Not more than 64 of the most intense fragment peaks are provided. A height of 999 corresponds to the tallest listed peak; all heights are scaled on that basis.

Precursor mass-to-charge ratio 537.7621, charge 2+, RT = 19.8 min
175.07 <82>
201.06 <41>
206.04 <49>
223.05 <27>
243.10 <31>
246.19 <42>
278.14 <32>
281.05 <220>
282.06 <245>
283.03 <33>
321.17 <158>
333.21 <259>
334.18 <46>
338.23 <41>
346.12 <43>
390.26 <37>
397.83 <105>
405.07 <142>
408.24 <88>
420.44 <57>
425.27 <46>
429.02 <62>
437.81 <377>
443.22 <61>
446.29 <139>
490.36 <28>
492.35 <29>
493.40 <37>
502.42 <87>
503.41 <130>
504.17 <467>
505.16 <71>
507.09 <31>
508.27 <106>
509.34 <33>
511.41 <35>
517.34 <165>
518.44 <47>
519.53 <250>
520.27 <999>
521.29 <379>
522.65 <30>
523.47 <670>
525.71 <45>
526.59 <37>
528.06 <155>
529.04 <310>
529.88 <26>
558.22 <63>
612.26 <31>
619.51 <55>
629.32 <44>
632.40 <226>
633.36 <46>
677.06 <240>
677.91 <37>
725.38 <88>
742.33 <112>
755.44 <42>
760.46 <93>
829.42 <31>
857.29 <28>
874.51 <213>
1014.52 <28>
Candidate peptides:
1. AENQDALSAR | 99%
Mods: none; Theoretical neutral mass: 1073.5102 Da; Mass error: -0.5 ppm; Intensity explained: 33%; From protein: Methyl-accepting chemotaxis protein (SAMN02745229_04120, A0A1M6GPJ3); Organism: Butyrivibrio fibrisolvens; Precursor neutral mass: 1073.510 Da; Residues the ladder does not order: none
Ions assigned: y8 2+ at 437.81, precursor-H2O 2+ at 529.04, y3 at 333.21, y6 at 632.40, y8 at 874.51, y5 at 517.34, y4 at 446.29, b7 at 742.33, y7 at 760.46, b7-NH3 at 725.38, y9 2+ at 502.42, y1 at 175.07, b5 at 558.22, b4 at 443.22, y5 13C at 518.44, y6 13C at 633.36, b4-H2O at 425.27, b6 at 629.32, y2 at 246.19, b2 at 201.06, b8 at 829.42, b6-NH3 at 612.26

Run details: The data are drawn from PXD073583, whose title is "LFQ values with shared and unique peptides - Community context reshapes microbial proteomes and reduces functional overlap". Recorded for this sample: medium: YCFA medium. The proteins were cleaved with trypsin. Peptides were fragmented with CID. Expect fragment mass errors of up to 0.5 m/z.